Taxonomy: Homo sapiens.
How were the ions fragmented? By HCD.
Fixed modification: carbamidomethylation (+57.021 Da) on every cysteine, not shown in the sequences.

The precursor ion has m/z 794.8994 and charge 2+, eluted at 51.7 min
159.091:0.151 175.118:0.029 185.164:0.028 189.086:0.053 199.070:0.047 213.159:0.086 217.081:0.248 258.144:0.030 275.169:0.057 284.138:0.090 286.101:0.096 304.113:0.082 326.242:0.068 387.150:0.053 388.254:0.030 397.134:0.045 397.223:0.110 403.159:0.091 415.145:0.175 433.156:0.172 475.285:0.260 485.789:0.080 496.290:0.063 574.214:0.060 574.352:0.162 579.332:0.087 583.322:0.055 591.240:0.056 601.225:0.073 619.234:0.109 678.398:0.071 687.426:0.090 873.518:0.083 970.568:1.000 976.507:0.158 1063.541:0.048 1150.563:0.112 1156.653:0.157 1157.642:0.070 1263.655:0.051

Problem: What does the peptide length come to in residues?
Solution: Its length is 13 residues.

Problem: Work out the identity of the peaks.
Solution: 275.169 y2+, 388.254 y3+, 475.285 y4+, 574.352 y5+, 873.518 y7+, 970.568 y8+, 485.789 y8++, 1156.653 y9+, 217.081 b2+, 304.113 b3+, 433.156 b4+, 619.234 b5+, 258.144 y2-NH3+, 199.070 b2-H2O+, 286.101 b3-H2O+, 415.145 b4-H2O+, 601.225 b5-H2O+, 189.086 a2+, 591.240 a5+, 185.164 IV-CO internal, 213.159 IV internal, 284.138 WP internal, 397.223 PWI internal, 403.159 SEW internal, 496.290 PWIV internal, 583.322 PWIVS internal, 159.091 imm. W

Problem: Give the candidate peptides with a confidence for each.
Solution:
1. TDSEWPWIVSIQK (0.99)

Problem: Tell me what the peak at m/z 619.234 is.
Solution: It is b5+ at m/z 619.234: the first 5 residues (TDSEW), charge 1+.

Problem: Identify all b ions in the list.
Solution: b2, b3, b4 and b5.